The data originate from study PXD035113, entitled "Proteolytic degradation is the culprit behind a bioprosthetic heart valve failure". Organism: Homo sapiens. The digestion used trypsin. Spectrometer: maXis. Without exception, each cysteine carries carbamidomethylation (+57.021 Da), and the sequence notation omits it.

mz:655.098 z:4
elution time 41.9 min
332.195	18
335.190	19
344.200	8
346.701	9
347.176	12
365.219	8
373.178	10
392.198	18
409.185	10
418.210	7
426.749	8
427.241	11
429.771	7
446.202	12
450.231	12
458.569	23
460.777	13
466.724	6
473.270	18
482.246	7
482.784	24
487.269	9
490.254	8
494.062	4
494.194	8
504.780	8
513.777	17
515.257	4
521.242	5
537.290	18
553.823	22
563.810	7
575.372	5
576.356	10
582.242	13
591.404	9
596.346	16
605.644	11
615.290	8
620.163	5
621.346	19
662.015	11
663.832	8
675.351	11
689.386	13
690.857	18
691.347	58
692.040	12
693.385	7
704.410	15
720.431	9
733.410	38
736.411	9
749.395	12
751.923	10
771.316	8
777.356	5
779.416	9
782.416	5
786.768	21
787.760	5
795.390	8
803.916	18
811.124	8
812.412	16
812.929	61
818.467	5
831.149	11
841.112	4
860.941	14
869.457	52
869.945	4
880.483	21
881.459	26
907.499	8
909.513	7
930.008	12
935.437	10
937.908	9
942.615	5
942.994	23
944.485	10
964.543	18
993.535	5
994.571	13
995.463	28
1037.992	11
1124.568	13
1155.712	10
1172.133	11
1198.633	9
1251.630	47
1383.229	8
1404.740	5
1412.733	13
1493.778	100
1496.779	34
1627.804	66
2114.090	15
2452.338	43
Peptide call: FNKPFVFLMIEQN(+0.98)TKSPLFMGK
ID confidence: 0.70
Other contenders: FNKPFVFLMIEQ(+0.98)NTKSPLFMGK (0.25)
The fragments leave the site open.
Protein match: Alpha-1-antitrypsin (SERPINA1, P01009) | Protein positions: 390-411 | Species: Homo sapiens | Measured neutral mass: 2616.363 Da
Assigned peaks, assuming the first:
m/z 344.200: internal PFV
m/z 346.701: y6(2+)
m/z 482.246: y4
m/z 487.269: b4
m/z 504.780: y9(2+)
m/z 662.015: y17(3+)
m/z 675.351: y6-NH3
m/z 690.857: y12(2+)
m/z 733.410: b6
m/z 779.416: y7
m/z 803.916: y14-H2O(2+)
m/z 860.941: y15-NH3(2+)
m/z 869.457: y15(2+)
m/z 880.483: b7
m/z 907.499: y8
m/z 942.994: y16(2+)
m/z 1198.633: b20-H2O(2+)
m/z 1251.630: y11
m/z 1493.778: y13
m/z 2114.090: y18-NH3
m/z 2452.338: y21-H2O